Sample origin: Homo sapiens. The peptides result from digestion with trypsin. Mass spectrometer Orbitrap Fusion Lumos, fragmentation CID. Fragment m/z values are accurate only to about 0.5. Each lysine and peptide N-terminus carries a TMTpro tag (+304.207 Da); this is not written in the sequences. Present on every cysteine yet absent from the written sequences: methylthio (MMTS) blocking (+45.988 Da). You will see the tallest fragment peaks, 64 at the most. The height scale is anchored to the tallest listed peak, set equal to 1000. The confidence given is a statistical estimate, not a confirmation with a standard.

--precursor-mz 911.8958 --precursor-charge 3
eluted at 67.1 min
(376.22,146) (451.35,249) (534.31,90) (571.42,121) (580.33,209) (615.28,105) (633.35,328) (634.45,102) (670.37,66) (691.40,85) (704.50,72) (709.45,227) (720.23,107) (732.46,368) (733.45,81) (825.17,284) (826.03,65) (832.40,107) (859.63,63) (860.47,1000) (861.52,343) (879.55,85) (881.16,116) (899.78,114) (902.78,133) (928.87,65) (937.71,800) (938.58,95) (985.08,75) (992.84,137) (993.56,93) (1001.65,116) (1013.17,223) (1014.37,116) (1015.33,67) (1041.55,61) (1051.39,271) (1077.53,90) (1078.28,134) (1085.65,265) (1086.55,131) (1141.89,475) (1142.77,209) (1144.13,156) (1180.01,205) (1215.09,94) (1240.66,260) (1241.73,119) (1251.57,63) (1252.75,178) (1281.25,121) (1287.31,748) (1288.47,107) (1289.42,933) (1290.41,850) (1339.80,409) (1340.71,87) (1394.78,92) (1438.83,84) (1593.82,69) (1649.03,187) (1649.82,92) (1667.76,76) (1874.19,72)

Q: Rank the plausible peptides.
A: AASVVQPQPLVVVKEEK
Conf.: 0.99

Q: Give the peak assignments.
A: [(860.47, "b6"), (937.71, "y11(2+)"), (1141.89, "b16(2+) or y4"), (1339.80, "y6"), (732.46, "b5"), (861.52, "b6 13C"), (633.35, "b4"), (825.17, "y9(2+)"), (1051.39, "y13(2+)"), (1085.65, "b8"), (1240.66, "y5"), (451.35, "y1"), (709.45, "y3"), (1013.17, "b14(2+)"), (580.33, "y2"), (1180.01, "y16(2+)"), (1649.03, "y9"), (1144.13, "y15(2+)"), (376.22, "b1"), (1086.55, "b8 13C"), (571.42, "y4(2+)"), (1241.73, "y5 13C"), (1001.65, "y12(2+)"), (720.23, "y7(2+)"), (615.28, "b4-H2O"), (634.45, "b4 13C"), (1394.78, "b11"), (534.31, "b3"), (1077.53, "b15(2+)"), (1340.71, "y6 13C"), (691.40, "y3-H2O"), (1438.83, "y7"), (733.45, "b5 13C"), (704.50, "a5"), (1874.19, "y11"), (670.37, "y6(2+)")]

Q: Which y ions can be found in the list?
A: y1, y2, y3, y4, y5, y6, y7, y9, y11, y12, y13, y15 and y16.

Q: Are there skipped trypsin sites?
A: 1, C-terminal to K14.